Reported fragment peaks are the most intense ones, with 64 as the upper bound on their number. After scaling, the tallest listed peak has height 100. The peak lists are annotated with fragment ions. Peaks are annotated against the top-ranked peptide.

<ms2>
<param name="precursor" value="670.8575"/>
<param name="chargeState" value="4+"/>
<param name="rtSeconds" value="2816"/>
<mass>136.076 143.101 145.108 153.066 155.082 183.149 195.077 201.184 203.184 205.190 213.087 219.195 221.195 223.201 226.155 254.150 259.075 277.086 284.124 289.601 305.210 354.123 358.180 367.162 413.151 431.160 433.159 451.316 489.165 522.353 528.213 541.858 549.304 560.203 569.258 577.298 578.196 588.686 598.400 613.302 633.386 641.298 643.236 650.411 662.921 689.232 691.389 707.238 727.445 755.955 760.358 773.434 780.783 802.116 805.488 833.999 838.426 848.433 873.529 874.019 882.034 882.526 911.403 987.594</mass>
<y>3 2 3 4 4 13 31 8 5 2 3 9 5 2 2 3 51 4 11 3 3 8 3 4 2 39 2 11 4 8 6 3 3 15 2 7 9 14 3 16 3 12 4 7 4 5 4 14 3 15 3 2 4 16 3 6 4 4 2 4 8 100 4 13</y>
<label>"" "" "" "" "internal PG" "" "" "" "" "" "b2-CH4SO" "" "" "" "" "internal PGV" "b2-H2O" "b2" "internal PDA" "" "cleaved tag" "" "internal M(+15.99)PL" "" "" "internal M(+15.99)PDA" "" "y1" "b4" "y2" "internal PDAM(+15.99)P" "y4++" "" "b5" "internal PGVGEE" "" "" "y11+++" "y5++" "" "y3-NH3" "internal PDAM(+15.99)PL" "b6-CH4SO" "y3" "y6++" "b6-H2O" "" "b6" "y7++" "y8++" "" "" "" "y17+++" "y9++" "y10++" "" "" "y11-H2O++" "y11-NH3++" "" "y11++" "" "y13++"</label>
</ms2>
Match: (+42.01)-SM(+15.99)PDAM(+15.99)PLPGVGEELK(+304.21)QAK(+304.21)
How sure: 99%
PTMs: acetylation on the N-terminus, oxidation on M2, oxidation on M6, an iTRAQ 8-plex tag on K16 and an iTRAQ 8-plex tag on K19
Error: -2.4 ppm
Bond coverage: 15 of 18
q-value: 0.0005
Source protein: Adenosylhomocysteinase-like 1 (Ahcyl1, A0A8L2UQN5)
Neutral mass: 2679.401 Da

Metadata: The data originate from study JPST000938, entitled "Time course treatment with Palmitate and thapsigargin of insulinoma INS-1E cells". Organism(s): Rattus rattus. The sample: material: INS-1E insulinoma cells; strain: INS-1E. The protease here was trypsin. How were the spectra acquired? On LTQ Orbitrap Velos, using HCD.